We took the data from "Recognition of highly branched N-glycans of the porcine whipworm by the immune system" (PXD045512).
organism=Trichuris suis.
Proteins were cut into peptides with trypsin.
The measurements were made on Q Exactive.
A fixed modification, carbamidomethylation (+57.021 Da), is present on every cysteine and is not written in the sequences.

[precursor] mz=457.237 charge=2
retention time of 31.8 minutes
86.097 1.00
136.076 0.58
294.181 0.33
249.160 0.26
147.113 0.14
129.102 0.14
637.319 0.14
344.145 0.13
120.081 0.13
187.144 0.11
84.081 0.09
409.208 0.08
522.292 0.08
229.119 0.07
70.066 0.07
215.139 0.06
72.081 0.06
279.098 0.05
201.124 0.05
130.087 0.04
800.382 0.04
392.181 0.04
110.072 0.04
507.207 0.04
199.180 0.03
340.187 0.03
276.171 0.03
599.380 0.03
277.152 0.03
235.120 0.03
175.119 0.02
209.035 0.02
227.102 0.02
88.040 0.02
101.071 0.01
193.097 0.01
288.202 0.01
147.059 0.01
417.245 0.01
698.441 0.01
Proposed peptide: LYDLDFK - confident, 99%
Calculated mass: 912.4593 Da
Explained intensity: 85%
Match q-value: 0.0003
Neutral mass: 912.459 Da
Order taken from the database: none
Peak labels: 147.113 = y1, 294.181 = y2, 409.208 = y3, 522.292 = y4, 637.319 = y5, 800.382 = y6, 277.152 = b2, 392.181 = b3, 129.102 = y1-H2O, 130.087 = y1-NH3, 276.171 = y2-H2O, 249.160 = a2, 201.124 = int(DL-CO), 229.119 = int(DL), 279.098 = int(YD), 344.145 = int(DLD), 507.207 = int(YDLD), 84.081 = K-NH3 immonium, 86.097 = L/I immonium, 88.040 = D immonium, 120.081 = F immonium, 136.076 = Y immonium